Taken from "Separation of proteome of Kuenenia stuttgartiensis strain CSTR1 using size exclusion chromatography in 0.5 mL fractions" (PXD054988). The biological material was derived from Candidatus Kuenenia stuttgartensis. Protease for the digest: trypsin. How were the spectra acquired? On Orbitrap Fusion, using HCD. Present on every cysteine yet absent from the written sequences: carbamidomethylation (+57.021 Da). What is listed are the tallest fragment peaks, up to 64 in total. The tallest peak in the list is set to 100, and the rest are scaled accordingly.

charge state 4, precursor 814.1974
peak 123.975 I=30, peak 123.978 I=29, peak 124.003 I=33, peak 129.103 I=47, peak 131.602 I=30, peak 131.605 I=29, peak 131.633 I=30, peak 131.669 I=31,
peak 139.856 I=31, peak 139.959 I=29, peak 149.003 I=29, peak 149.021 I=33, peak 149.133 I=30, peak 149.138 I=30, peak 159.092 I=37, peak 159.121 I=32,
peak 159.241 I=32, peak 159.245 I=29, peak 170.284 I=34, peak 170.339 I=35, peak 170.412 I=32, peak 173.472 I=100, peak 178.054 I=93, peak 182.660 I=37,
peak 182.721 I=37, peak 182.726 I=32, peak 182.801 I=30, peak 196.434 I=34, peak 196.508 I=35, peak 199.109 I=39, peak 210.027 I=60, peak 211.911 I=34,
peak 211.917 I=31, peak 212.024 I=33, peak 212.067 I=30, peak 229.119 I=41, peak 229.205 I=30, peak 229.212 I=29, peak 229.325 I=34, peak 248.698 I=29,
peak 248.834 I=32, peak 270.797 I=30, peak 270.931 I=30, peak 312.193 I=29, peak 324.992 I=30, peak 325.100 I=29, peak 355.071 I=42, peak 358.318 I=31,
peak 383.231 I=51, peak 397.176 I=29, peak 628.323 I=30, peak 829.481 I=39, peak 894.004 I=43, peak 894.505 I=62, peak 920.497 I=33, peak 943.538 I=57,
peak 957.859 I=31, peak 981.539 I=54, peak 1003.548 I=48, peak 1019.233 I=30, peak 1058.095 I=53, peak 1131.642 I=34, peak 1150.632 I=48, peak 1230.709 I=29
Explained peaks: 1003.548 = y9 | 1131.642 = y10 +K | 1230.709 = y11 +V | 829.481 = y16++ | 894.004 = y17++ +E | 943.538 = y18++ +V | 1150.632 = y21++ +WDI | 957.859 = y26+++ | 981.539 = y27+++ +A | 1019.233 = y28+++ +I | 199.109 = b2 +TP | 312.193 = b3 +I | 383.231 = b4 +A | 628.323 = b11++ | 129.103 = y1-H2O | 159.092 = imm. W | 894.505 = y17++ isotope
Suggested sequence: TPIAIDSQKWDIVEAGLSVVKNDVLINSTK [90%]
Formula: C145H241N37O47
Precursor error: -0.0 ppm
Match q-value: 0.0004
Residues whose order the peaks leave open: T1-P2, I5-K9, W10-D11, A15-V19, N22-K30